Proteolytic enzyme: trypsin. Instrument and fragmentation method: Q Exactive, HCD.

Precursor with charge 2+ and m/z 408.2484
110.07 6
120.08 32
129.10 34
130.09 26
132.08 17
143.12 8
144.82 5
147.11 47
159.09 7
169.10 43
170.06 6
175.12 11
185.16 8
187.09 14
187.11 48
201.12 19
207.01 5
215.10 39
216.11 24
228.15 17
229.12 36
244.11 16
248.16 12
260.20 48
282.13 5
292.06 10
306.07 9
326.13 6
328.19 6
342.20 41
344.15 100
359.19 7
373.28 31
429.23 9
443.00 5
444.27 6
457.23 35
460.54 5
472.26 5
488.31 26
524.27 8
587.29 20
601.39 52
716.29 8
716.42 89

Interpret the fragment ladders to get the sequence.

Precursor m/z = 408.2484, charge = 2+, neutral mass = 814.482 Da.

From the C-terminus, the y series, with water plus one proton (19.018) as its origin:
y1 147.11: +128.09 = K
y2 260.20: +113.09 = L/I
y3 373.28: +113.08 = L/I
y4 488.31: +115.03 = D
y5 601.39: +113.08 = L/I
y6 716.42: +115.03 = D
Taking the last y ion from MH+ leaves 99.07 = V

VDLDLLK, calculated mass 814.480 Da, is the peptide that was matched. The mass differences alone cannot distinguish L from I.

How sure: high
Annotation: 344.15 (int. DLD) | 716.42 (y6) | 601.39 (y5) | 187.11 (a2) | 260.20 (y2) | 147.11 (y1) | 342.20 (int. LDL) | 215.10 (b2) | 229.12 (int. DL) | 457.23 (int. DLDL) | 129.10 (y1-H2O) | 373.28 (y3) | 488.31 (y4) | 130.09 (y1-NH3) | 201.12 (int. DL-CO)